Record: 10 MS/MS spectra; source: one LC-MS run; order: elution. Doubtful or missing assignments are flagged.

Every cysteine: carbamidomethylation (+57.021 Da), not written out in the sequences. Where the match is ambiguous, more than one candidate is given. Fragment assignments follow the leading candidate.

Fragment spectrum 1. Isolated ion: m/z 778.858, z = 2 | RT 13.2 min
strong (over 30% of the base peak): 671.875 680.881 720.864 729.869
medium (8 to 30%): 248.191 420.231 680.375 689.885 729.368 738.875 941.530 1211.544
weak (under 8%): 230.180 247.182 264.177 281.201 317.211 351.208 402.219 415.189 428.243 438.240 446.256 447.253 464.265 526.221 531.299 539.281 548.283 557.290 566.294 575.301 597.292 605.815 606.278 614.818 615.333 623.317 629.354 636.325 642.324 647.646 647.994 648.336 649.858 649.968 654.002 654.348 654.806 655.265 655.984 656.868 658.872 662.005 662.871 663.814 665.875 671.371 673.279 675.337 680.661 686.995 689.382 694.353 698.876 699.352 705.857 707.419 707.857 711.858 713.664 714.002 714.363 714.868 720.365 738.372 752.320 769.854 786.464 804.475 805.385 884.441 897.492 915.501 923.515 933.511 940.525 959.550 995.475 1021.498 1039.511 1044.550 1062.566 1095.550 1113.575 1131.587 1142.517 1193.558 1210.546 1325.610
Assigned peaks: y2 +PK(+4) = 248.191, y3 +S(ph) = 415.189, y5 +EE = 673.279, y6 +K(+4) = 805.385, y8 +PH = 1039.511, b2 +R(+6)T = 264.177, b3 +S = 351.208, b6 +S(ph)PH = 752.320, b7 +K(+4) = 884.441, b9 +EE = 1142.517, b10 2+ +S(ph) = 655.265, y2-H2O = 230.180, y3-H3PO4 = 317.211, y4-H3PO4 = 446.256, y4-H2O = 526.221, y5-H3PO4 = 575.301, y6-H3PO4 = 707.419, y8-H3PO4 = 941.530, y8-H2O = 1021.498, b4-H3PO4 = 420.231, b6-H3PO4 = 654.348, b7-H3PO4 = 786.464, b8-H3PO4 = 915.501, b8-H2O = 995.475, b9-H3PO4 = 1044.550, b10-H3PO4 = 1211.544, b10-H3PO4 2+ = 606.278, b11-H3PO4 2+ = 654.806, precursor-H3PO4 2+ = 729.869, precursor-H2O 2+ = 769.854
ID: R(+6)TSS(ph)PHK(+4)EES(ph)PK(+4) (confidence 98%)
Mods: a heavy SILAC label on R1, phosphorylation on S4, a SILAC label on K7, phosphorylation on S10 and a SILAC label on K12 | Chemical formula: C51[13C]6H89[2H]8N19O27P2 | Bond coverage: 7 of 11

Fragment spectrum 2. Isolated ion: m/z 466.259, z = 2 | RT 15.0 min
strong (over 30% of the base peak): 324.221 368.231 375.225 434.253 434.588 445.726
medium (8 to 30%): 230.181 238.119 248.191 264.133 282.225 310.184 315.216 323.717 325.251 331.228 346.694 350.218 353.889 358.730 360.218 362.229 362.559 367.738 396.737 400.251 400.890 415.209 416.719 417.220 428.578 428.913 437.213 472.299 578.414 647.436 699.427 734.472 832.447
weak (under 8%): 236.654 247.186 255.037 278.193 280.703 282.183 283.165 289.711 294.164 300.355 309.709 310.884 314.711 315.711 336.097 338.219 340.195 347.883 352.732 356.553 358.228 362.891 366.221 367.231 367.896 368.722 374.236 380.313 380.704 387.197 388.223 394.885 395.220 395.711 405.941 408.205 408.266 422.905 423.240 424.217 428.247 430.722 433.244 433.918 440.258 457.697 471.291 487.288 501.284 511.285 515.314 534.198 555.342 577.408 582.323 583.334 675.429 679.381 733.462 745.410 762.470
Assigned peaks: y2 +PK(+4) = 248.191, y3 +K(+4) = 380.313, y5 +PT = 578.414, y5 2+ = 289.711, y6 +S(ph) = 745.410, y7 +S = 832.447, y7 2+ = 416.719, y2-H2O = 230.181, y5-H2O 2+ = 280.703, y6-H3PO4 = 647.436, y6-H3PO4 2+ = 324.221, y7-H3PO4 = 734.472, y7-H3PO4 2+ = 367.738, b3-H2O = 336.097, b5-H2O = 534.198, int(PTK(+4)) = 331.228
ID: VSS(ph)PTK(+4)PK(+4) (confidence 99%)
Mods: phosphorylation on S3, a SILAC label on K6 and a SILAC label on K8 | Chemical formula: C37H59[2H]8N10O15P | Bond coverage: 5 of 7

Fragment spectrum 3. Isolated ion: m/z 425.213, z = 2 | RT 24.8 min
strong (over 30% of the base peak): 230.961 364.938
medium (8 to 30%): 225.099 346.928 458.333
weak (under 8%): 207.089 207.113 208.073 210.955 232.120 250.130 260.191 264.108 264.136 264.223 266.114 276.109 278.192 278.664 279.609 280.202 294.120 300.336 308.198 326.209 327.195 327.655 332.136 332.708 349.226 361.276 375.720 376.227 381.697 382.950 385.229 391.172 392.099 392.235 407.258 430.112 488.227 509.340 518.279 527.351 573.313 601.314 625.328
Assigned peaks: y2 +LK(+4) = 264.223, y3 +P = 361.276, y4 +P = 458.333, y5 +S(ph) = 625.328, y6 2+ +H = 381.697, b2 +SH = 225.099, b3 +S(ph) = 392.099, y5-H3PO4 = 527.351, y6-H3PO4 2+ = 332.708, b2-H2O = 207.089, b3-H3PO4 = 294.120, b4-H3PO4 = 391.172, b5-H3PO4 = 488.227, b6-H3PO4 = 601.314, precursor-H3PO4 2+ = 376.227, int(PPL) = 308.198
ID: SHS(ph)PPLK(+4) (confidence 99%)
Mods: phosphorylation on S3 and a SILAC label on K7 | Chemical formula: C34H53[2H]4N10O13P | Bond coverage: 5 of 6

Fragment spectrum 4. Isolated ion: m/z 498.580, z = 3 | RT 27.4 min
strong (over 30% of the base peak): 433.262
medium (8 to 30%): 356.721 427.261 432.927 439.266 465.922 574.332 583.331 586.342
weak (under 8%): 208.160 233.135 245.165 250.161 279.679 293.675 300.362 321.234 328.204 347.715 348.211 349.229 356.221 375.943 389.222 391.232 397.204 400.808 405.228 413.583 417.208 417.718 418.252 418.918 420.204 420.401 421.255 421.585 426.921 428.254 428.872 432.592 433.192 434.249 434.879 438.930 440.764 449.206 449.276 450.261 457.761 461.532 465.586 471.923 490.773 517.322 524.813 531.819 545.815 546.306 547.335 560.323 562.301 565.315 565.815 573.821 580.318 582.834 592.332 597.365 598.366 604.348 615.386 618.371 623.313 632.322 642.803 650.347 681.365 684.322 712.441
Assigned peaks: y2 +GK(+4) = 208.160, y6 = 615.386, y7 +P = 712.441, y7 2+ = 356.721, b2 +SR(+6) = 250.161, b3 +V = 349.229, y6-H2O = 597.365, y7-H2O 2+ = 347.715, y7-NH3 2+ = 348.211, y8-H3PO4 2+ = 391.232, y9-H3PO4 2+ = 440.764, b2-NH3 = 233.135, b4-H3PO4 = 418.252, b5-H3PO4 = 517.322, b6-H3PO4 = 684.322, b12-H3PO4 2+ = 623.313, a3 = 321.234, precursor-H3PO4 3+ = 465.922
ID: SR(+6)VS(ph)VS(ph)PGR(+6)TSGK(+4) (confidence 98%)
Mods: a heavy SILAC label on R2, phosphorylation on S4, phosphorylation on S6, a heavy SILAC label on R9 and a SILAC label on K13 | Chemical formula: C41[13C]12H94[2H]4N20O25P2 | Bond coverage: 5 of 12

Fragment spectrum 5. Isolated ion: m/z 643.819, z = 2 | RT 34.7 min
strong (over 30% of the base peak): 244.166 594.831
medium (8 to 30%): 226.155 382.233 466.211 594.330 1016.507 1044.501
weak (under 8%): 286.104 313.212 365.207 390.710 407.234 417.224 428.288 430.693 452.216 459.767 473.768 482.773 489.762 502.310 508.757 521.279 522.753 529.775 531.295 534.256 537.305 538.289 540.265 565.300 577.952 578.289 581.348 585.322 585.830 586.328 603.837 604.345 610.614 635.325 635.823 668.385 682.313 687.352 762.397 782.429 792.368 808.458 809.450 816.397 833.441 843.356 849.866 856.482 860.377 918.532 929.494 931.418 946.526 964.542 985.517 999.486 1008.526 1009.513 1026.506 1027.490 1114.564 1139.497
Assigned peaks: y3 +PER(+6) = 407.234, y4 +N = 521.279, b4 = 502.310, y6-H3PO4 = 687.352, y7-H3PO4 = 816.397, y8-H3PO4 2+ = 489.762, y9-H3PO4 2+ = 538.289, b5-H2O = 581.348, b6-H3PO4 = 668.385, b7-H3PO4 = 782.429, b9-H3PO4 = 1008.526, precursor-H3PO4 2+ = 594.831
ID: LPR(+6)EPS(ph)NPER(+6) (confidence 98%)
Mods: a heavy SILAC label on R3, phosphorylation on S6 and a heavy SILAC label on R10 | Chemical formula: C38[13C]12H84N17O20P | Bond coverage: 3 of 9

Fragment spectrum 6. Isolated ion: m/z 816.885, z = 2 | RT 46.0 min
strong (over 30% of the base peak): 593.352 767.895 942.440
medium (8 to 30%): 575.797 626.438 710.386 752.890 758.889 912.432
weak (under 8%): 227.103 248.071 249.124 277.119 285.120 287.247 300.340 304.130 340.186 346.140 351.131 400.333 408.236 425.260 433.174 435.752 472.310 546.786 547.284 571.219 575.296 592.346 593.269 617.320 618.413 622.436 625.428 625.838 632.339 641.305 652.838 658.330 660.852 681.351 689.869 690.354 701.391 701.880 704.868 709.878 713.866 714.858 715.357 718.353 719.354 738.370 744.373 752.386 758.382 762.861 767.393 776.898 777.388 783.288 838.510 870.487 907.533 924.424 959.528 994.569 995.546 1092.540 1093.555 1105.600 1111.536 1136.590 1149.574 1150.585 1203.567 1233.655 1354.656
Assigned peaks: y3 +PFR(+6) = 425.260, y5 +PA = 593.352, y7 2+ +R(+6)D = 435.752, y11 2+ = 625.838, y12 2+ +Q = 689.869, y3-NH3 = 408.236, y10-NH3 = 1136.590, y11-NH3 = 1233.655, y11-NH3 2+ = 617.320, y12-NH3 2+ = 681.351, b3-H3PO4 = 285.120, b9-H3PO4 = 942.440, b13-H3PO4 = 1354.656, precursor-H3PO4 2+ = 767.895, int(PPADR(+6)D) = 658.330
ID: SS(ph)QPPADR(+6)DPAPFR(+6) (confidence 45%); or S(ph)SQPPADR(+6)DPAPFR(+6) (confidence 40%)
The fragments leave the site open.

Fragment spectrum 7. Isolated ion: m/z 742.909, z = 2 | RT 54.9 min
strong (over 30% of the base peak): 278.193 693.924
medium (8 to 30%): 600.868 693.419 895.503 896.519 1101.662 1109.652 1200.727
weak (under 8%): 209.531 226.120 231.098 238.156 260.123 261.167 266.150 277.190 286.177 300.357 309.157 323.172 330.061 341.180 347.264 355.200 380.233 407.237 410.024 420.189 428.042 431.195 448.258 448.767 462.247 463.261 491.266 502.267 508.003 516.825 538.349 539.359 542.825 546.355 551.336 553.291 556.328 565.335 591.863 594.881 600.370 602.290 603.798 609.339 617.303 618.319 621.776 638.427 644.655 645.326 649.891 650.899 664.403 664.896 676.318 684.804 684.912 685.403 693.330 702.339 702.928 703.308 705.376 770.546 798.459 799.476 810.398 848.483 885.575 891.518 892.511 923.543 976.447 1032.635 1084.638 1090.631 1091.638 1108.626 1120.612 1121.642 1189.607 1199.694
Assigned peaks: y2 +PR(+6) = 278.193, y3 +E = 407.237, y4 +K(+4) = 539.359, y5 +V = 638.427, y6 +K(+4) = 770.546, y7 +D = 885.575, y8 +F = 1032.635, y8 2+ = 516.825, b3 +SVV = 286.177, y2-NH3 = 261.167, y9-H3PO4 = 1101.662, y9-H3PO4 2+ = 551.336, y10-H3PO4 = 1200.727, y10-H3PO4 2+ = 600.868, b4-H3PO4 = 355.200, b5-H3PO4 = 502.267, b6-H3PO4 = 617.303, b8-H3PO4 = 848.483, b10-H3PO4 = 1109.652, b10-H2O = 1189.607, precursor-H3PO4 2+ = 693.924
ID: SVVS(ph)FDK(+4)VK(+4)EPR(+6) (confidence 99%)
Mods: phosphorylation on S4, a SILAC label on K7, a SILAC label on K9 and a heavy SILAC label on R12 | Chemical formula: C56[13C]6H96[2H]8N17O22P | Bond coverage: 8 of 11

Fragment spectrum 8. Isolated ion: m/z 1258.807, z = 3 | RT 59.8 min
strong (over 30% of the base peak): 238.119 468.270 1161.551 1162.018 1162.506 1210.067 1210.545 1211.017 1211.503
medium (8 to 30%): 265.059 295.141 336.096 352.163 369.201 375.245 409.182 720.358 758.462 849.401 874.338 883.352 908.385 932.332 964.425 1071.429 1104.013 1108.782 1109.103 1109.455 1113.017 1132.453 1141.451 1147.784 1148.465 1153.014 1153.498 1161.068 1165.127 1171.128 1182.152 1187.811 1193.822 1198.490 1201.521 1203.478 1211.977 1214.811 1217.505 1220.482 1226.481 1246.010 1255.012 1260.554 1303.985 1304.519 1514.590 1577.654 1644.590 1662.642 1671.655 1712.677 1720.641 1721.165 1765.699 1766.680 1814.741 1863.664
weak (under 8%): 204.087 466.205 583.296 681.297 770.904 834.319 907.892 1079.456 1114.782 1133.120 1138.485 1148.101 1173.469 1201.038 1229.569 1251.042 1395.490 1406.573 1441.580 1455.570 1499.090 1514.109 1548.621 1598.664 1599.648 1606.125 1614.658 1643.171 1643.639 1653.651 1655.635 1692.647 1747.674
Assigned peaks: y3 +GMR(+6) = 369.201, y4 +V = 468.270, y5 +D = 583.296, y6 +H = 720.358, y7 +E = 849.401, y8 +D = 964.425, y9 +D = 1079.456, y16 = 1863.664, y16 2+ = 932.332, y30 2+ = 1606.125, b2 +S(ph)P = 265.059, b3 +A = 336.096, y10-H2O = 1148.465, y20-H3PO4 2+ = 1141.451, y23-H3PO4 2+ = 1255.012, b3-H3PO4 = 238.119, b4-H3PO4 = 295.141, b5-H3PO4 = 352.163, b6-H3PO4 = 409.182, b7-H3PO4 = 466.205, b10-H3PO4 = 681.297, b20-NH3 = 1765.699, b20-NH3 2+ = 883.352, b25-H3PO4 2+ = 1132.453
ID: S(ph)PAGGGGSGASSTNGGLHYSEPES(ph)GCSSDDEHDVGMR(+6) (confidence 55%); or S(ph)PAGGGGSGASSTNGGLHYSEPESGCSS(ph)DDEHDVGMR(+6) (confidence 35%); or S(ph)PAGGGGSGASSTNGGLHYSEPESGCS(ph)SDDEHDVGMR(+6) (confidence 10%)
The fragments leave the site open.

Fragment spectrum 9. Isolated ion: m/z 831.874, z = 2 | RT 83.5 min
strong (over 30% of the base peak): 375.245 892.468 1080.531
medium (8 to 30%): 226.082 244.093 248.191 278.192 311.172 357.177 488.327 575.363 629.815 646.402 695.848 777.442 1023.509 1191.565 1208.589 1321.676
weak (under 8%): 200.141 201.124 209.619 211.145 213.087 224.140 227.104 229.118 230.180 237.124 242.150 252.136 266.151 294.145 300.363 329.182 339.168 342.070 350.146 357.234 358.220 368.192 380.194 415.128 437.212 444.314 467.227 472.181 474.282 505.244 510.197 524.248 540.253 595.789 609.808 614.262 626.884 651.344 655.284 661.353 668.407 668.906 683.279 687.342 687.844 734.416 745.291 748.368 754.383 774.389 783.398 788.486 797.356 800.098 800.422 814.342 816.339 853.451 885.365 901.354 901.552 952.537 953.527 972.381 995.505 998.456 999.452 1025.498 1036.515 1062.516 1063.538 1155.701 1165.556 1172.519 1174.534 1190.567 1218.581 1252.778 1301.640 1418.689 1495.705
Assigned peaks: y2 +PR(+6) = 278.192, y3 +P = 375.245, y4 +L = 488.327, y5 +S = 575.363, y6 +A = 646.402, y7 +M = 777.442, y8 +D = 892.468, y9 +M = 1023.509, y10 +G = 1080.531, y11 +Q = 1208.589, y12 +L = 1321.676, b3 +SSS(ph) = 342.070, y3-H2O = 357.234, y3-NH3 = 358.220, y10-H2O = 1062.516, y11-NH3 = 1191.565, y11-H2O 2+ = 595.789, y13-H3PO4 2+ = 695.848, b3-H3PO4 = 244.093, b4-H3PO4 = 357.177, int(SL) = 201.124, int(LP) = 211.145, int(LQ) = 242.150
ID: SSS(ph)LQGMDMASLPPR(+6) (confidence 55%); or SS(ph)SLQGMDMASLPPR(+6) (confidence 25%); or S(ph)SSLQGMDMASLPPR(+6) (confidence 20%)
The fragments leave the site open.

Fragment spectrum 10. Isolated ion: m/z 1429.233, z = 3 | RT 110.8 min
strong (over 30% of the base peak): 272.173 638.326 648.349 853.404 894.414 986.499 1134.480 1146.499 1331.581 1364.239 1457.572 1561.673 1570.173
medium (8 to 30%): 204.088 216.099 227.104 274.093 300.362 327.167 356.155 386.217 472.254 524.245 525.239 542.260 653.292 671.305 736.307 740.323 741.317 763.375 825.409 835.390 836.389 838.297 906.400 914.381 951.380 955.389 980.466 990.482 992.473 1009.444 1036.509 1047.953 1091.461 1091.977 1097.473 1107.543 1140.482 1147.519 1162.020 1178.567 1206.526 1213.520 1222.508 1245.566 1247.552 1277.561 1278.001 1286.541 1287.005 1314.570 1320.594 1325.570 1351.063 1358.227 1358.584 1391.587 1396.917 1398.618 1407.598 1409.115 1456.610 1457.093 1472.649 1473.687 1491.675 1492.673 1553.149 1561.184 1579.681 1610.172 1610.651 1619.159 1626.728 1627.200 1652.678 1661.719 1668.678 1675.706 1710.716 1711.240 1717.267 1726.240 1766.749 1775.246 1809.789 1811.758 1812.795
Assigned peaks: y2 +PR = 272.173, y3 +N = 386.217, y5 +YV = 648.349, y6 +D = 763.375, y7 +M = 894.414, y8 +D = 1009.444, y9 +H = 1146.499, y10 +V = 1245.566, y16 2+ = 955.389, y28 2+ = 1619.159, y29 2+ +I = 1675.706, b2 +SQ = 216.099, y13-H3PO4 = 1472.649, y16-H3PO4 = 1811.758, y16-H3PO4 2+ = 906.400, y19-H3PO4 2+ = 1047.953, y20-H3PO4 2+ = 1091.461, y23-H3PO4 2+ = 1286.541, y24-H3PO4 2+ = 1351.063, y25-H3PO4 2+ = 1407.598, y28-H3PO4 2+ = 1570.173, y28-H2O 2+ = 1610.172, y28-NH3 2+ = 1610.651, y29-H3PO4 2+ = 1626.728, b4-H3PO4 = 356.155, b6-H3PO4 = 542.260, b7-H3PO4 = 671.305, b8-H3PO4 = 838.297, b9-H3PO4 = 951.380
ID: SQS(ph)ASVES(ph)IPEVLEECTSPADHSDS(ph)ASVHDMDYVNPR (confidence 20%); or SQS(ph)ASVES(ph)IPEVLEECTSPADHSDSAS(ph)VHDMDYVNPR (confidence 20%); or SQSAS(ph)VES(ph)IPEVLEECTSPADHSDS(ph)ASVHDMDYVNPR (confidence 15%); or SQSAS(ph)VES(ph)IPEVLEECTSPADHSDSAS(ph)VHDMDYVNPR (confidence 15%)
The fragments leave the site open.

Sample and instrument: Taxonomy: Homo sapiens. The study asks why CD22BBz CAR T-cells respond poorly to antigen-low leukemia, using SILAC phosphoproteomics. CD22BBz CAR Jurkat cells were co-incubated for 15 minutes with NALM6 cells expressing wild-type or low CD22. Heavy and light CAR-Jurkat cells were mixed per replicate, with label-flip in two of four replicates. Experimental condition: strain: Jurkat (CD22BBz CAR clone) co-incubated with NALM6; material: cells; time: 15 min co-incubation; extract: phosphopeptides (TiO2 and Fe-NTA enrichment); fraction: high pH fraction 11. Protease: trypsin. Fragment spectra were generated by HCD and measured on Q Exactive HF-X.